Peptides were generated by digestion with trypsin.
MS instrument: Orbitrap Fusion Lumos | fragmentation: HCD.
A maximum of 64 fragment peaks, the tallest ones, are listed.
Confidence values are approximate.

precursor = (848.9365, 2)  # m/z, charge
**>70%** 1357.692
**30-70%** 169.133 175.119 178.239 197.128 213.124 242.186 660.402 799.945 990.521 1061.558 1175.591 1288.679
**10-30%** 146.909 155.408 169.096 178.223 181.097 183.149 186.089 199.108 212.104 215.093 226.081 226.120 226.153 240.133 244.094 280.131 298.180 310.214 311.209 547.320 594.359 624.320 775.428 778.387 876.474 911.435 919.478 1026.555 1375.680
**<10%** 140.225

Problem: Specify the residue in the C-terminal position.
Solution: R (arginine).

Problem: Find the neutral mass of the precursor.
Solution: 1695.858 Da, i.e. (m/z − 1.00728) × 2.

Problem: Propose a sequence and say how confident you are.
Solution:
#1 LKS(+79.97)LNANTDITSLAR [very strong]

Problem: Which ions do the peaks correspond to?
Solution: 1357.692 -> y13-H3PO4, 1175.591 -> y11, 1061.558 -> y10, 242.186 -> b2, 799.945 -> p-H3PO4^2, 1288.679 -> y12, 175.119 -> y1, 660.402 -> y6, 990.521 -> y9, 876.474 -> y8, 311.209 -> b3-H3PO4, 775.428 -> y7, 547.320 -> y5, 186.089 -> int(NA)

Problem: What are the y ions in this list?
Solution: y1, y5, y6, y7, y8, y9, y10, y11 and y12.

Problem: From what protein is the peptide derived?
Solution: Kinesin-associated protein 3 (Kifap3, P70188), residues 58 to 72.

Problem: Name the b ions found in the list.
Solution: b2.